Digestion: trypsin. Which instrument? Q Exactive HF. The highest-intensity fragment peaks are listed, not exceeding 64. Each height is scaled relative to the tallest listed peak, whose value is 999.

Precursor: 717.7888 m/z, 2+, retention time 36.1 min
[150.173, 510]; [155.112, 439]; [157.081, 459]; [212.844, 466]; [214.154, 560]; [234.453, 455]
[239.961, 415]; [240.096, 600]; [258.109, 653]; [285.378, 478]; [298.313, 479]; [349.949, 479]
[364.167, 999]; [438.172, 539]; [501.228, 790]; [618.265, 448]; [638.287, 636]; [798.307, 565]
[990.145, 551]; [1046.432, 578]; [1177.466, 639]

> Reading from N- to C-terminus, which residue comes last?
Lysine, i.e. K.

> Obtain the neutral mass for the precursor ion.
By the relation M = (m/z − 1.00728) × 2, M is 1433.563 Da.

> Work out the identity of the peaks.
364.17 (y3 +C(cam)GK), 501.23 (y4 +H), 638.29 (y5 +H), 798.31 (y6 +C(cam)), 1046.43 (y8 +FT), 1177.47 (y9 +M), 258.11 (b2 +QE), 240.10 (b2-H2O)

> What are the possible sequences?
QEMFTC(cam)HHC(cam)GK
Estimated probability: 0.99